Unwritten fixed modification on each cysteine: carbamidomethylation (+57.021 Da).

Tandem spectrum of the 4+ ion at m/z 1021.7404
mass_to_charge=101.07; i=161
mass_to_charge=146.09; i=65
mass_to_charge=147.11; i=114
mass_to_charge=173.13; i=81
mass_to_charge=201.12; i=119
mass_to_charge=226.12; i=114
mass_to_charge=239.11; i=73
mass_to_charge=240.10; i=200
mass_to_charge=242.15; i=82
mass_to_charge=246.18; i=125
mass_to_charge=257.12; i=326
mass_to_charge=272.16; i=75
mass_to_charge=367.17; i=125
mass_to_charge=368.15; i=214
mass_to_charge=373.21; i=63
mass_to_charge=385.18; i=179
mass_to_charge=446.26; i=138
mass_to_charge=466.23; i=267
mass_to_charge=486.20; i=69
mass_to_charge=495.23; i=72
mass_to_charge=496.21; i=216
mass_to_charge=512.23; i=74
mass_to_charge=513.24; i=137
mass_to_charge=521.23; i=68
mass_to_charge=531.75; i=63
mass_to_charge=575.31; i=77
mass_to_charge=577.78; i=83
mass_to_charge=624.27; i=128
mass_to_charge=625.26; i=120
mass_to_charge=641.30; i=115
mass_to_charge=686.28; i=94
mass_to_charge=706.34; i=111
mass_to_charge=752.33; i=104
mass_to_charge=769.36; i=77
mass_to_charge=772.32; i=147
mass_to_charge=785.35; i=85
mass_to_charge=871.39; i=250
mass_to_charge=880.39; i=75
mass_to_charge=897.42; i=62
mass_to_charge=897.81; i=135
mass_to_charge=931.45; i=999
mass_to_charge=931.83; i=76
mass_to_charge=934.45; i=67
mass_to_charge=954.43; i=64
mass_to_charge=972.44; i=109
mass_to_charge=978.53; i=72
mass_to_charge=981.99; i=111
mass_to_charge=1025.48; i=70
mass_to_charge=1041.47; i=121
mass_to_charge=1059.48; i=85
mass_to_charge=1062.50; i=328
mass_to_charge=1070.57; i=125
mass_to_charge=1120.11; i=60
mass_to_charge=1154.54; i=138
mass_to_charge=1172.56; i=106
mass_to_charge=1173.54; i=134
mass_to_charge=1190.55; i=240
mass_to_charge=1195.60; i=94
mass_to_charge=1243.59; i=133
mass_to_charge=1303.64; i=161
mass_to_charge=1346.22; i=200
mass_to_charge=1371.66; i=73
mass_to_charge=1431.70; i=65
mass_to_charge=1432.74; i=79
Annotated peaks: {"y1 +K": 147.11, "y2 +V": 246.18, "y4 +AE": 446.26, "y5 +E": 575.31, "y6 +M": 706.34, "y8 +PQ": 931.45, "y8²⁺": 466.23, "y9 +M": 1062.50, "y9²⁺": 531.75, "y10 +Q": 1190.55, "y11 +L": 1303.64, "y12 +Q": 1431.70, "b3 +TQH": 367.17, "b4 +E": 496.21, "b5 +E": 625.26, "b6 +F": 772.32, "b7 +V": 871.39, "b8 +T": 972.44, "b9 +S": 1059.48, "b10 +L": 1172.56, "b11 +A": 1243.59, "b12 +Q": 1371.66, "b4-NH3²⁺": 240.10, "b8-H2O": 954.43, "b9-H2O": 1041.47, "b9-H2O²⁺": 521.23, "b10-H2O": 1154.54, "b10-H2O²⁺": 577.78, "int(VT-CO)": 173.13, "int(VT)": 201.12, "int(PQ)": 226.12, "int(QL)": 242.15, "int(QQ)": 257.12, "int(SLA)": 272.16, "int(TSLA)": 373.21, "int(QQQ)": 385.18, "int(PQME)": 486.20, "int(QQQQ)": 513.24, "imm Q": 101.07}
Match: TQHEEFVTSLAQQQQQQQQQQQQLQMPQMEAEVK with an M+1 precursor
Confidence: probable
Close rivals: -
Modifications: none | Formula: C170H272N52O61S2 | Monoisotopic mass: 4081.9222 Da | Matched intensity: 71% | Bonds covered: 20 of 33 | From protein: Calcium homeostasis endoplasmic reticulum protein (CHERP, Q8IWX8) | Species: Homo sapiens | Precursor neutral mass: 4082.932 Da (M+1 peak) | Order taken from the database: T1-H3, P27-Q28, A31-E32

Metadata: The sample was taken from Homo sapiens. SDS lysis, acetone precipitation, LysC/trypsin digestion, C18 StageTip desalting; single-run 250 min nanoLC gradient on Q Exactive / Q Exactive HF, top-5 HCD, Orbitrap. The sample: material: cell line; strain: TYKNUCP. The proteins had been digested by trypsin. Spectra were acquired by HCD fragmentation.